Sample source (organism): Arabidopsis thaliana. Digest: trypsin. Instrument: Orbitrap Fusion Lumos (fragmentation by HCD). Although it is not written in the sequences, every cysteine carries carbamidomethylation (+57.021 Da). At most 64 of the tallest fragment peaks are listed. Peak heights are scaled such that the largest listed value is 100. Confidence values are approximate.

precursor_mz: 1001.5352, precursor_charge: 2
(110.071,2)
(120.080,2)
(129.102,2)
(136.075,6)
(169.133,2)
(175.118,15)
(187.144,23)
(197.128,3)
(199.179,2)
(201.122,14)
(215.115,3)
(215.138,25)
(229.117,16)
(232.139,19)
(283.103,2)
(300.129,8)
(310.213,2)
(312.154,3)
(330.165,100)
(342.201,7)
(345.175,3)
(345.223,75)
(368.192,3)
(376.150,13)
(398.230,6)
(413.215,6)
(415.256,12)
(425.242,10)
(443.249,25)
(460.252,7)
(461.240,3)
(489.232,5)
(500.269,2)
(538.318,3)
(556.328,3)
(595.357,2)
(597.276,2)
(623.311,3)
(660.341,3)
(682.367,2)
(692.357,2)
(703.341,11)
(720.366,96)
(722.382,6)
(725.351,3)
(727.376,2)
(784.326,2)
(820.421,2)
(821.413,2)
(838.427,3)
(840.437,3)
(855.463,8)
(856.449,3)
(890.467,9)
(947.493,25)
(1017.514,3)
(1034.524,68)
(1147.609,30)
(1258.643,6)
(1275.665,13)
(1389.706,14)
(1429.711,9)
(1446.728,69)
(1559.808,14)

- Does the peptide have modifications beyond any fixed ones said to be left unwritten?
  No, nothing to report.

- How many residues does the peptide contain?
  It has 19 residues.

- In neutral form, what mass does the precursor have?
  2001.056 Da, i.e. (m/z − 1.00728) × 2.

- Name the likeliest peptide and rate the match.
  TLDLIGNQISGGIPYDIGR, probability 0.99

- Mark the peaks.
  136.08 -> imm(Y), 175.12 -> y1, 187.14 -> a2, 197.13 -> b2-H2O, 201.12 -> int. IS, 215.12 -> y2-NH3, 215.14 -> b2, 229.12 -> int. LD, 232.14 -> y2, 300.13 -> int. GNQ, 312.15 -> b3-H2O, 330.17 -> b3, 342.20 -> int. LDL, 345.22 -> y3, 376.15 -> int. PYD, 413.22 -> int. IGNQ, 415.26 -> a4, 425.24 -> b4-H2O, 443.25 -> b4, 460.25 -> y4, 489.23 -> int. IPYD, 538.32 -> b5-H2O, 556.33 -> b5, 623.31 -> y5, 703.34 -> y6-NH3, 720.37 -> y6, 838.43 -> b8-NH3, 890.47 -> y8, 947.49 -> y9, 1034.52 -> y10, 1147.61 -> y11, 1258.64 -> y12-NH3, 1275.67 -> y12, 1389.71 -> y13, 1429.71 -> y14-NH3, 1446.73 -> y14, 1559.81 -> y15

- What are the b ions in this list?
  b2, b3, b4 and b5.